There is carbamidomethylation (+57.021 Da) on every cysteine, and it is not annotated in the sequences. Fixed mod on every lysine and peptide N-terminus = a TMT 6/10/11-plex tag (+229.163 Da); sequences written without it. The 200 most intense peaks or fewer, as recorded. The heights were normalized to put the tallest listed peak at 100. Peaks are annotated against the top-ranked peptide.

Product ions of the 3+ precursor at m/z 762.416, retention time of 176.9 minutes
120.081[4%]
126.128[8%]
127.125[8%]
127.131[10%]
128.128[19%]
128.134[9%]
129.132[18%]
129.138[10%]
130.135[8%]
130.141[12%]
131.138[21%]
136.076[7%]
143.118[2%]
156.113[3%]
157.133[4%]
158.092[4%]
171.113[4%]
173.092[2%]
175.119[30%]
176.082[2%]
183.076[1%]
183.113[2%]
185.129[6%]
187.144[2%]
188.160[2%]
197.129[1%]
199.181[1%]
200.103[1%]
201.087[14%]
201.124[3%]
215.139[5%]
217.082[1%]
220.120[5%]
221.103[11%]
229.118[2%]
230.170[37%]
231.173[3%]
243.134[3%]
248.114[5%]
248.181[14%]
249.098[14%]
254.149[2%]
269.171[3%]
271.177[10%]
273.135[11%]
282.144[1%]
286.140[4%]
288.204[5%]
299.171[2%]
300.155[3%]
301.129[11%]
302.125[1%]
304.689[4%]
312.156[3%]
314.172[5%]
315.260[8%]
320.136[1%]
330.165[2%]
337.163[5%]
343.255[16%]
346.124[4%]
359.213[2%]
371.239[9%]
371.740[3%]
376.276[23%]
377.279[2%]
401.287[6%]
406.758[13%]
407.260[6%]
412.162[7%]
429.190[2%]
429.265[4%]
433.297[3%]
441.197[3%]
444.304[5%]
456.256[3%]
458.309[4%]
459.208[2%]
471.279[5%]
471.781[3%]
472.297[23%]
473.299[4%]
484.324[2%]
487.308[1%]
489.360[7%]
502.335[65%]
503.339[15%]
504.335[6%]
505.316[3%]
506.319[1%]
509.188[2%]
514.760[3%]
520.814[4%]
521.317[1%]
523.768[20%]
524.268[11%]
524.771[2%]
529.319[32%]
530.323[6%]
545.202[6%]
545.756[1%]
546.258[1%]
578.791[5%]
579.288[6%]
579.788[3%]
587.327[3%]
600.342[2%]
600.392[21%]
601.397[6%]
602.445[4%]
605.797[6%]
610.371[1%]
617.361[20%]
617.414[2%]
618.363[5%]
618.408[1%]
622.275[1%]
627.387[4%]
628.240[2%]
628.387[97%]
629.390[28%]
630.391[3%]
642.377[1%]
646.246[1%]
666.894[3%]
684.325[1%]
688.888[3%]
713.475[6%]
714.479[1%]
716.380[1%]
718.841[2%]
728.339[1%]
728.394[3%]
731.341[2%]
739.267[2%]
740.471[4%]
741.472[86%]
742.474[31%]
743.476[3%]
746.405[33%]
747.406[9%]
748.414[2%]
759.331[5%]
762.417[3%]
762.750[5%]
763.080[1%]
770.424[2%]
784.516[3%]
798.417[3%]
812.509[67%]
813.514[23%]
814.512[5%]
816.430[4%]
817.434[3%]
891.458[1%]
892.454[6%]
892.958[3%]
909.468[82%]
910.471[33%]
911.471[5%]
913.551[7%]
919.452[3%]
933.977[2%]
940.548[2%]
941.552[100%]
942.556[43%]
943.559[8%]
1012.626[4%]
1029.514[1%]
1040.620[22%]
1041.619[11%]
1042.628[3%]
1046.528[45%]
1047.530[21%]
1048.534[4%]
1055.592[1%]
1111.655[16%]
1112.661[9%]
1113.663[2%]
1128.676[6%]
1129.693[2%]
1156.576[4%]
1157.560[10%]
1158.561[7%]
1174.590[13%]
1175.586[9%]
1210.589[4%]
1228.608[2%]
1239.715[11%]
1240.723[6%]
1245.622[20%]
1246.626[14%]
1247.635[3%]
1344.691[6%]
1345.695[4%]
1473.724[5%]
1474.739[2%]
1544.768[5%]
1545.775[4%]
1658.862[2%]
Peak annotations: 175.12 y1+ +R, 288.20 y2+ +I, 401.29 y3+ +L, 502.34 y4+ +T, 617.36 y5+ +D, 746.41 y6+ +Q(deam), 909.47 y7+ +Y, 1046.53 y8+ +H, 523.77 y8++, 1174.59 y9+ +Q, 1245.62 y10+ +A, 1344.69 y11+ +V, 1473.72 y12+ +E, 1544.77 y13+ +A, 343.26 b1+ +L, 472.30 b2+ +E, 529.32 b3+ +G, 628.39 b4+ +V, 741.47 b5+ +L, 812.51 b6+ +A, 941.55 b7+ +E, 1040.62 b8+ +V, 1111.66 b9+ +A, 1239.72 b10+ +Q, 688.89 b11++ +H, 770.42 b12++ +Y, 892.45 b14++ +Q(deam)D, 158.09 y1-NH3+, 271.18 y2-NH3+, 484.32 y4-H2O+, 728.39 y6-H2O+, 891.46 y7-H2O+, 514.76 y8-H2O++, 1156.58 y9-H2O+, 1157.56 y9-NH3+, 578.79 y9-H2O++, 579.29 y9-NH3++, 610.37 b4-H2O+, 933.98 b15-H2O++, 315.26 a1+, 444.30 a2+, 600.39 a4+, 713.48 a5+, 784.52 a6+, 913.55 a7+, 1012.63 a8+, 762.42 parent+++, 143.12 VA-CO internal, 157.13 LA-CO internal, 171.11 VA internal, 173.09 AE-CO internal, 183.08 AE-H2O internal, 185.13 LA internal, 187.14 TL-CO internal, 197.13 TL-H2O internal, 200.10 AQ internal, 201.09 AE internal, 201.12 EV-CO internal, 215.14 TL internal, 217.08 DT internal, 229.12 EV internal, 273.14 HY-CO internal, 282.14 AEV-H2O internal, 286.14 EGV internal, 299.17 VAQ internal, 300.16 AEV internal, 301.13 HY internal, 312.16 DTL-H2O internal, 314.17 LAE internal, 330.17 DTL internal, 337.16 AQH internal, 346.12 Q(deam)DT internal, 429.19 QHY internal, 459.21 Q(deam)DTL internal, 509.19 YQ(deam)DT internal, 545.20 HYQ(deam)D internal, 136.08 imm Y, 230.17 tag ion, 126.13 reporter, 127.13 reporter, 127.13 reporter, 128.13 reporter, 128.13 reporter, 129.13 reporter, 129.14 reporter, 130.14 reporter, 130.14 reporter, 131.14 reporter, 231.17 tag ion iso1, 473.30 b2+ iso1, 503.34 y4+ iso1, 524.27 y8++ iso1, 524.77 y8++ iso2, 530.32 b3+ iso1, 579.79 y9-NH3++ iso1, 601.40 a4+ iso1, 618.36 y5+ iso1, 629.39 b4+ iso1, 630.39 b4+ iso2, 714.48 a5+ iso1, 742.47 b5+ iso1, 743.48 b5+ iso2, 747.41 y6+ iso1, 748.41 y6+ iso2, 762.75 parent+++ iso1, 763.08 parent+++ iso2, 813.51 b6+ iso1, 814.51 b6+ iso2, 892.96 b14++ iso1, 910.47 y7+ iso1, 911.47 y7+ iso2, 942.56 b7+ iso1, 943.56 b7+ iso2, 1041.62 b8+ iso1, 1042.63 b8+ iso2, 1047.53 y8+ iso1, 1048.53 y8+ iso2, 1112.66 b9+ iso1, 1113.66 b9+ iso2, 1158.56 y9-NH3+ iso1, 1175.59 y9+ iso1, 1240.72 b10+ iso1, 1246.63 y10+ iso1, 1247.64 y10+ iso2, 1345.70 y11+ iso1, 1474.74 y12+ iso1, 1545.78 y13+ iso1
Likeliest peptide: LEGVLAEVAQHYQ(deam)DTLIR
Assignment confidence: 0.99
Lower-ranked matches: none in contention
Modifications: deamidation on Q13
Calculated monoisotopic mass: 2284.2266 Da
From protein: Ras GTPase-activating-like protein IQGAP1 (IQGAP1, P46940)
Residues: 568-585
Organism: Homo sapiens
Measured neutral mass: 2284.226 Da
Residues the ladder does not order: none

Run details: The sample was taken from Homo sapiens. Experimental condition: material: lung tissue; clinical group: never-smoker lung adenocarcinoma without EGFR or ALK alteration; extract: tryptic peptides, high-pH reversed-phase fraction, global proteome; fraction: 20. The peptides result from digestion with trypsin. Instrument and fragmentation method: Q Exactive, HCD.